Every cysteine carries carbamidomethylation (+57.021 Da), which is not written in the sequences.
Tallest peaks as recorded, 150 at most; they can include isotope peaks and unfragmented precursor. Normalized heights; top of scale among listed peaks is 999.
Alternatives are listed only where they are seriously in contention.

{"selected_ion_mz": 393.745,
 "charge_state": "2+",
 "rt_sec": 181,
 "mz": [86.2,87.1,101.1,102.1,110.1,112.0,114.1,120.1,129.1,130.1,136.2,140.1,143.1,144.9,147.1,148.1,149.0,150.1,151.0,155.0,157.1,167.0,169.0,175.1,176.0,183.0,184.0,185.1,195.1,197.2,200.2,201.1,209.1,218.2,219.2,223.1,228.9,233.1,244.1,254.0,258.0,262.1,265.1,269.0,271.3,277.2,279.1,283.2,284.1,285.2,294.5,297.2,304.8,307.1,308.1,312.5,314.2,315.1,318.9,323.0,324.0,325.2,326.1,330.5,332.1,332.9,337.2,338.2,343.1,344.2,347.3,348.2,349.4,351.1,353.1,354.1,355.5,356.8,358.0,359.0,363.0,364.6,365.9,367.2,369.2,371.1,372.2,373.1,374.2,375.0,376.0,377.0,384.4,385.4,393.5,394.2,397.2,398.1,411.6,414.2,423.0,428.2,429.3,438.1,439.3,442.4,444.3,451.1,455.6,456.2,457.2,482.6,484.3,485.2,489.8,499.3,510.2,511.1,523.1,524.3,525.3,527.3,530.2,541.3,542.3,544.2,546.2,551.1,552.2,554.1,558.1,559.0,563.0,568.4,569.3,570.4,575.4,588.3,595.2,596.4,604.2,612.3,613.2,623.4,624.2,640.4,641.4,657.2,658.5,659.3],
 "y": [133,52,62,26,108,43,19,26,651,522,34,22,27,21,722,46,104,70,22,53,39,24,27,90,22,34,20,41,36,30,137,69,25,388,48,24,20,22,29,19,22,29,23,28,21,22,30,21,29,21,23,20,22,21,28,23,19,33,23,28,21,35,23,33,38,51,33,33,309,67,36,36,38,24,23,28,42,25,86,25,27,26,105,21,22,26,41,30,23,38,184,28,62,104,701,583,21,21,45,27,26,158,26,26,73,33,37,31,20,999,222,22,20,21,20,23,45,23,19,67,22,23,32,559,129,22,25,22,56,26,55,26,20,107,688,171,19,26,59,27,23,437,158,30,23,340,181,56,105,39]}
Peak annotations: y1 +K at 147.1 | y2 +A at 218.2 | y4 +II at 444.3 | b3 +RGE at 343.1 | b4 +I at 456.2 | b5 +I at 569.3 | b6 +A at 640.4 | y2-H2O at 200.2 | b3-H2O at 325.2 | b6-NH3 at 623.4 | a1 at 129.1 | a3 at 315.1 | imm(L/I) at 86.2 | b4 isotope at 457.2 | b5 isotope at 570.4 | b6 isotope at 641.4
Best candidate: RGEIIAK - tentative
Precursor neutral mass: 785.475 Da

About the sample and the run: Material from Homo sapiens was analysed. The sample: material: skeletal muscle biopsy; clinical group: healthy (no neuromuscular disorder); extract: whole tissue protein lysate, tryptic digest. Digestion enzyme: trypsin. Note that the data were acquired on Orbitrap Fusion Lumos with HCD fragmentation. The fragment scans are low resolution (about ±0.5 m/z).